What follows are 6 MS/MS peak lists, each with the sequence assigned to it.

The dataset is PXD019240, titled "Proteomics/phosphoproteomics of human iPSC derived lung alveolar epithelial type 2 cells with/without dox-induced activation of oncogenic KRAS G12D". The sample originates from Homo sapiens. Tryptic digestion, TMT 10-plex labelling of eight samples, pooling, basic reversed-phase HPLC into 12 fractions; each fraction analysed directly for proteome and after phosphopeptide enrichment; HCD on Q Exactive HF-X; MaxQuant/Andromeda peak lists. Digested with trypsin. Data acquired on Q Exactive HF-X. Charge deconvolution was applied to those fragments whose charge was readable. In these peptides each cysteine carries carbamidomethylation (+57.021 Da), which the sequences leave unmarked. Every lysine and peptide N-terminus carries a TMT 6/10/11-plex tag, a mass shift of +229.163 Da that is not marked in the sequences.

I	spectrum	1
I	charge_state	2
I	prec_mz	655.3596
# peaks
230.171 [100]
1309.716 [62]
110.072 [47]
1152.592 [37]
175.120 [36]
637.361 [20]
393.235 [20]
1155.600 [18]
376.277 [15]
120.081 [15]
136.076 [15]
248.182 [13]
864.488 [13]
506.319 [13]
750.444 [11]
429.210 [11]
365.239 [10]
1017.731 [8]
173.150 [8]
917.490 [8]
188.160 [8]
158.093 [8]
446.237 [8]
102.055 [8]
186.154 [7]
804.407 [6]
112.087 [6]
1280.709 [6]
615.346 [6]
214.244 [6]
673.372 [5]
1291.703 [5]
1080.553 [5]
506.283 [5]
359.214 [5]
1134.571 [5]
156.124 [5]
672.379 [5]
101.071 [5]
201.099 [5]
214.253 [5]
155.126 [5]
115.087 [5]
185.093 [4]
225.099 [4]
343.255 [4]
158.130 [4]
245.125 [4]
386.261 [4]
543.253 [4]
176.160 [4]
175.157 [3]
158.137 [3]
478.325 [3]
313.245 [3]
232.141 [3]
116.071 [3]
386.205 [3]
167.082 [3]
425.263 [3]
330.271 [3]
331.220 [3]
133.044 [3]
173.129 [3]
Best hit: YIMLNPSSR
Probability: 99%
Alternatives: n/a
Assignments:
230.17  cleaved tag
1309.72  precursor+
175.12  y1+
637.36  b3+
393.24  b1+
136.08  immonium Y
864.49  b5+
506.32  b2+
750.44  b4+
429.21  y4-NH3+
365.24  a1+
917.49  y8+
158.09  y1-NH3+
446.24  y4+
804.41  y7+
112.09  immonium R-NH3
245.13  y2-NH3+
543.25  y5-NH3+
478.33  a2+

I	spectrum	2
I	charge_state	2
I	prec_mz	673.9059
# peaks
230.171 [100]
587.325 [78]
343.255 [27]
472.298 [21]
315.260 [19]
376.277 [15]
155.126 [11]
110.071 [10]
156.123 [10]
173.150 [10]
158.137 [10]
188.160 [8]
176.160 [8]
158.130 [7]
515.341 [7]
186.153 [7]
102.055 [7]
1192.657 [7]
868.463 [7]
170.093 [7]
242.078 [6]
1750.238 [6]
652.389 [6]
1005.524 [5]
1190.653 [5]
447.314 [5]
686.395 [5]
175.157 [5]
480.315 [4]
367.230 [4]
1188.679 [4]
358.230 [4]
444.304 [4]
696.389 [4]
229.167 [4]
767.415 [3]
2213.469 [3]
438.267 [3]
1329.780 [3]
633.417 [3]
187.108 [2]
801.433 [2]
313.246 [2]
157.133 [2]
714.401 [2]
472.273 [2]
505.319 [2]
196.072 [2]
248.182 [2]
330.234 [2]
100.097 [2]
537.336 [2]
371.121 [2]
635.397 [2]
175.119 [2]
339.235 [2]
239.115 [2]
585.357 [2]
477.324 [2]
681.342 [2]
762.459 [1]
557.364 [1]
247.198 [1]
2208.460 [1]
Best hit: QNLESVAK
Probability: 90%
Alternatives: n/a
Assignments:
230.17  cleaved tag
376.28  y1+
102.06  immonium E
447.31  y2+
358.23  b1+
696.39  b4-H2O+
633.42  y4+
801.43  b5+
714.40  b4+
472.27  b2+
330.23  a1+
585.36  b3+
762.46  y5+
557.36  a3+

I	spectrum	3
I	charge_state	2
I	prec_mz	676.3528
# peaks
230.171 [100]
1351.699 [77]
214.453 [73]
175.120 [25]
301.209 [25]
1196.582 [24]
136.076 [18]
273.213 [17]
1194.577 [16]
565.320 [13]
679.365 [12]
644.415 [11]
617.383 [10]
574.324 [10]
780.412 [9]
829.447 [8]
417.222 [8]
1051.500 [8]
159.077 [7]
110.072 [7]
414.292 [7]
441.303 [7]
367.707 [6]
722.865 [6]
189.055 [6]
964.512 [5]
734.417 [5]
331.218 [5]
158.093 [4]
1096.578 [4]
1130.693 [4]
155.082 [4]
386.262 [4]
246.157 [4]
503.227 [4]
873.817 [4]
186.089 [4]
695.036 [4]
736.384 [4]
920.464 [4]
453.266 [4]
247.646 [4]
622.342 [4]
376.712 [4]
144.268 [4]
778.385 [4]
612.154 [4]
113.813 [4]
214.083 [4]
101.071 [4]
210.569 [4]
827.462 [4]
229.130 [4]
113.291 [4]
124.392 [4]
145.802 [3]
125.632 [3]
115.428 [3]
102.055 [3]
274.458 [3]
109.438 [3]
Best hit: ALCTPGYNAR
Probability: 99%
Alternatives: n/a
Assignments:
230.17  cleaved tag
1351.70  precursor+
175.12  y1+
301.21  b1+
136.08  immonium Y
273.21  a1+
574.32  b3+
829.45  b6+
1051.50  y9+
414.29  b2+
158.09  y1-NH3+
246.16  y2+
503.23  int. PGYNA
778.39  y7+
229.13  y2-NH3+

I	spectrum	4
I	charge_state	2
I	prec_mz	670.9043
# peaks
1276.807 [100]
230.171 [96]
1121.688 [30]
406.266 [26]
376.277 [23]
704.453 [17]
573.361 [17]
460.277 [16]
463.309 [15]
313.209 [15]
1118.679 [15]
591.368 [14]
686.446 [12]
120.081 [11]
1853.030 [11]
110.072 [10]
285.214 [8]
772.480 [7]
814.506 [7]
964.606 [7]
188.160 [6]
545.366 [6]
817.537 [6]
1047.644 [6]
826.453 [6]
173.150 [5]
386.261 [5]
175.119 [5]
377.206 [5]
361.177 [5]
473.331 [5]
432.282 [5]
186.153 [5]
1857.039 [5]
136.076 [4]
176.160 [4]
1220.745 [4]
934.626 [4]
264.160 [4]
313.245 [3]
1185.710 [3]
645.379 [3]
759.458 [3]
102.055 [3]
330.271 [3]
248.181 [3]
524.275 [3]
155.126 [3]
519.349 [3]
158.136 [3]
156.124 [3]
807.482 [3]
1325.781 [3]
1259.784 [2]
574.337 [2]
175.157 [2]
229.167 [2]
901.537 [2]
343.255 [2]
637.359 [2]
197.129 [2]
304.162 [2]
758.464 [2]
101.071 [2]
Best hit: M(ox)FILQSK
Probability: 85%
Alternatives: M(ox)FLIQSK, 10%
I/L variants: identical fragment masses.
Assignments (top candidate):
230.17  cleaved tag
376.28  y1+
704.45  y4+
573.36  y3-H2O+
460.28  b2-CH4SO+
463.31  y2+
591.37  y3+
686.45  y4-H2O+
120.08  immonium F
814.51  b5-CH4SO+
964.61  y6+
817.54  y5+
377.21  b1+
524.28  b2+
574.34  y3-NH3+
901.54  b6-CH4SO+
637.36  b3+
101.07  immonium Q

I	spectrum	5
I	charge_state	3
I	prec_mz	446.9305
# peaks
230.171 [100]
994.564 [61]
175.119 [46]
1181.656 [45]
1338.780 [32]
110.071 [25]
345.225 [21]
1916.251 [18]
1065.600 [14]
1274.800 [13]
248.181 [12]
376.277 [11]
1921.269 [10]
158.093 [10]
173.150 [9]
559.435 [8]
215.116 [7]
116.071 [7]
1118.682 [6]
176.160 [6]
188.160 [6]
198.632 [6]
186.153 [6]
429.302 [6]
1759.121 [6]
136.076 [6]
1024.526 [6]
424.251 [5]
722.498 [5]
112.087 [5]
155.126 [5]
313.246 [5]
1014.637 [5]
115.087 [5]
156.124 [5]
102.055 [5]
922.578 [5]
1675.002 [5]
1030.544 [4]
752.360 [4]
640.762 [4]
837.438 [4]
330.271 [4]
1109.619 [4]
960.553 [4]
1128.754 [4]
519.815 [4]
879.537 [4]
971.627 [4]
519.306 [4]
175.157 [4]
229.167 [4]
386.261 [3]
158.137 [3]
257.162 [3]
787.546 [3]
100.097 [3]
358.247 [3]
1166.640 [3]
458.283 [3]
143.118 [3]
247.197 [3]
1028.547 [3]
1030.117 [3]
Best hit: KYEDAVR
Probability: 98%
Alternatives: n/a
Assignments:
230.17  cleaved tag
994.56  b4+
175.12  y1+
1338.78  precursor+
345.23  y3+
1065.60  b5+
158.09  y1-NH3+
559.44  a1+
136.08  immonium Y
722.50  a2+
112.09  immonium R-NH3
102.06  immonium E
752.36  y6+
879.54  b3+
257.16  y2-NH3+

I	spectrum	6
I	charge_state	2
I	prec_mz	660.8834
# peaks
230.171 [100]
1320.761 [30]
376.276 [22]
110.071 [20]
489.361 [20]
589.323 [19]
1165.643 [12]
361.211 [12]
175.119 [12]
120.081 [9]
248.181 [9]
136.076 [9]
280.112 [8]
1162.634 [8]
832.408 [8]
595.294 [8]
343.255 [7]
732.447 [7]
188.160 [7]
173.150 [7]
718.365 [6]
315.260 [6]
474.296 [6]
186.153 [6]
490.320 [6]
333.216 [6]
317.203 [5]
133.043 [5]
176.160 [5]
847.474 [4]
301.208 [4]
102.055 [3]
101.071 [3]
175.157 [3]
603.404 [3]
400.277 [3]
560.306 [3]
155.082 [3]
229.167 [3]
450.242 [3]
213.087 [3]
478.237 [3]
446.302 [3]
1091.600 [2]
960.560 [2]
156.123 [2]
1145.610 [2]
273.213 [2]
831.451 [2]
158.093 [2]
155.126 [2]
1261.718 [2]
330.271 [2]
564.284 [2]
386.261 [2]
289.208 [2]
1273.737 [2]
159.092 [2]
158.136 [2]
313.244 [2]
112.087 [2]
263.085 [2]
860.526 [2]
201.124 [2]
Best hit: MIDELNK
Probability: 99%
Alternatives: n/a
Assignments:
230.17  cleaved tag
1320.76  precursor+
376.28  y1+
589.32  b3+
361.21  b1+
732.45  y4+
718.37  b4+
474.30  b2+
490.32  y2+
333.22  a1+
847.47  y5+
102.06  immonium E
603.40  y3+
446.30  a2+
960.56  y6+
831.45  b5+